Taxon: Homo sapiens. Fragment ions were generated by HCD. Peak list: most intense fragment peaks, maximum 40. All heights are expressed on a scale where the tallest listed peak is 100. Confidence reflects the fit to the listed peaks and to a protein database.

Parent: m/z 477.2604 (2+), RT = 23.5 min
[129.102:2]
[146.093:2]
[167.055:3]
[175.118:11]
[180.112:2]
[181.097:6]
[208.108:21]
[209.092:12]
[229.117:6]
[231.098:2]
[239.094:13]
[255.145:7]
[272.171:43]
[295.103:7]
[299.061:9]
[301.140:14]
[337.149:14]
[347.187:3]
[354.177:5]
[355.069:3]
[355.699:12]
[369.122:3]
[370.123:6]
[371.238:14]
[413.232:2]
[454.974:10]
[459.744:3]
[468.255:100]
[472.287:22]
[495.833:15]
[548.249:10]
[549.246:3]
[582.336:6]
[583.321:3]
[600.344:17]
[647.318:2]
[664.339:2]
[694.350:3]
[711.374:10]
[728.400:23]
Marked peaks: 175.12 = y1 +R; 272.17 = y2 +P; 371.24 = y3 +V; 472.29 = y4 +T; 600.34 = y5 +Q; 728.40 = y6 +Q; 413.23 = y7++ +P; 354.18 = b3 +QPQ; 255.15 = y2-NH3; 582.34 = y5-H2O; 583.32 = y5-NH3; 711.37 = y6-NH3; 355.70 = y6-H2O++; 208.11 = b2-H2O; 209.09 = b2-NH3; 337.15 = b3-NH3; 664.34 = b6-H2O; 468.26 = prec-H2O++
Best match: QPQQTVPR (prob. 0.99)
PTMs: none
Formula: C40H68N14O13
From protein: Odontogenic ameloblast-associated protein (ODAM, A1E959)
Taxon: Homo sapiens
Measured neutral mass: 952.506 Da
Order not shown by the fragments: none